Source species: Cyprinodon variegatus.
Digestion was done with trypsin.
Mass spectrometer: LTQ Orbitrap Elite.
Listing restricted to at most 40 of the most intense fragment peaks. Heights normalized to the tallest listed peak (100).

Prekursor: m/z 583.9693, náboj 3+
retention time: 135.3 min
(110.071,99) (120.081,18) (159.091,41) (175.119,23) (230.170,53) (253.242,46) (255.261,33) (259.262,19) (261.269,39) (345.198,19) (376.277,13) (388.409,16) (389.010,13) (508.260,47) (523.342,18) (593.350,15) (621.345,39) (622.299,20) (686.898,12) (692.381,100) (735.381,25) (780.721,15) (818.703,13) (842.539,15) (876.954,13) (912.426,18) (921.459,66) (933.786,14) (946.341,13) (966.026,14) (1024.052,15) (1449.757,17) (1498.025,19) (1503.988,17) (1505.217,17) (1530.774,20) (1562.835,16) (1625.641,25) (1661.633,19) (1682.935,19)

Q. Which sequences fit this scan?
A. (tmt)-DYLAHWLSMQTR (high, 99%)

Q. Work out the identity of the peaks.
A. 110.071 H immonium; 159.091 W immonium; 175.119 y1; 230.170 cleaved tag; 345.198 b1; 508.260 b2; 593.350 a3; 621.345 b3; 622.299 y5; 692.381 b4; 735.381 y6; 921.459 y7

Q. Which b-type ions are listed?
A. b1, b2, b3 and b4.